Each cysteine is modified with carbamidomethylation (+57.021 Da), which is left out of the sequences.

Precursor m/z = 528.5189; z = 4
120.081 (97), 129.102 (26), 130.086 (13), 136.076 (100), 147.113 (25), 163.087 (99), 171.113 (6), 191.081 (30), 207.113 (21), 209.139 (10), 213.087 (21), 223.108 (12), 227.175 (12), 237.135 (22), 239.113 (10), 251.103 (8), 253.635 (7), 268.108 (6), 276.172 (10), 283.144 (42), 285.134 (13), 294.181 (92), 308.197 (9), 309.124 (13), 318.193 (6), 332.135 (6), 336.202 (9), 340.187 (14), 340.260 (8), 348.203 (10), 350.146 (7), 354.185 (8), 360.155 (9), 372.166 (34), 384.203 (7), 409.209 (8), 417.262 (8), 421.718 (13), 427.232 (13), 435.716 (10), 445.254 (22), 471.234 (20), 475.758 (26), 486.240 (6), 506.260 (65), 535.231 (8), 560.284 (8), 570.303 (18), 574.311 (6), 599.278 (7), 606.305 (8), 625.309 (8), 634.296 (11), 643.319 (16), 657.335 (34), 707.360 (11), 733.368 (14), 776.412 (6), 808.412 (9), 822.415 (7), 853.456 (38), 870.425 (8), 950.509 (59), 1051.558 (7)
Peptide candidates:
- (carb)-FYSFHVVHTPPLHPDFK	very high
Formula: C103H139N25O24; Theoretical neutral mass: 2110.0425 Da; Error: +1.9 ppm; Explained intensity: 78%; Cleavages seen: 9 of 16; Protein match: Perforin-1 (PRF1, P14222); Location: 178-194; Neutral mass: 2110.046 Da; Stretches of unproven order: Y2-H8, P11-L12
Identified fragments: 120.081: imm. F | 129.102: y1-H2O+ | 130.086: y1-NH3+ | 136.076: imm. Y | 147.113: y1+ | 163.087: a1+ | 191.081: b1+ | 209.139: int(HV-CO) | 213.087: int(PD) | 223.108: int(YS-CO) | 237.135: int(HV) | 239.113: int(HT) | 251.103: int(YS) | 253.635: y4++ | 276.172: y2-H2O+ | 285.134: int(FH) | 294.181: y2+ | 308.197: int(PPL) | 336.202: int(HVV) | 348.203: int(PLH) | 350.146: int(HPD) | 360.155: int(PDF) | 372.166: int(SFH) | 384.203: int(FHV) | 409.209: y3+ | 427.232: y7++ | 445.254: int(PPLH) | 471.234: int(SFHV) | 475.758: y8++ | 506.260: y4+ | 535.231: int(YSFH) | 560.284: int(PLHPD) | 625.309: y5-H2O+ | 643.319: y5+ | 657.335: int(PPLHPD) | 853.456: y7+ | 950.509: y8+ | 1051.558: y9+

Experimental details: The material is from Homo sapiens. The sample: clinical group: histologically normal; time: adult; material: natural killer cells; extract: basic reversed-phase peptide fractionation; method: basic reversed-phase fractionation, LTQ Orbitrap Elite; fraction: 12. The peptides result from digestion with trypsin. Acquired with HCD fragmentation.